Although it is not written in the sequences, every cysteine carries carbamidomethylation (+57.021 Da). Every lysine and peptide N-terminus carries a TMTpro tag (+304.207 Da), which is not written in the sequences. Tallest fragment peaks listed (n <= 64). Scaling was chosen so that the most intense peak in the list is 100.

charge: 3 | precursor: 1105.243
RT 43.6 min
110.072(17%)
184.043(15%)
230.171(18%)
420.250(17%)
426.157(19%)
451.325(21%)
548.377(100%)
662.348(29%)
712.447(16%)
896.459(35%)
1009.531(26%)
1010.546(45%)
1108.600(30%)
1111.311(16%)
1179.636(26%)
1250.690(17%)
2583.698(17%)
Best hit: DGGQYALVAACAAGGQGHAMIVEAYPK
Posterior probability: 0.90
Mods: only the fixed ones
Formula: C133[13C]14H231N35[15N]4O43S2
Calculated mass: 3312.6880 Da
Intensity explained: 68%
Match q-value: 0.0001
Species: Mus musculus
Precursor neutral mass: 3312.707 Da
Order not shown by the fragments: G2-Q4, Y5-A6, C11-Y25
Peak labels:
Imm-H 110.072
b1 420.250
y1 451.325
y2 548.377
b4 662.348
b6 896.459
b7 1009.531
b8 1108.600
b9 1179.636
b10 1250.690

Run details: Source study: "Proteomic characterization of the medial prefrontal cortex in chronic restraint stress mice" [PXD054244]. Taxonomy: Mus musculus. Sample conditions: material: medial prefrontal cortex. The proteins had been digested by trypsin. The instrument used was Orbitrap Fusion Lumos.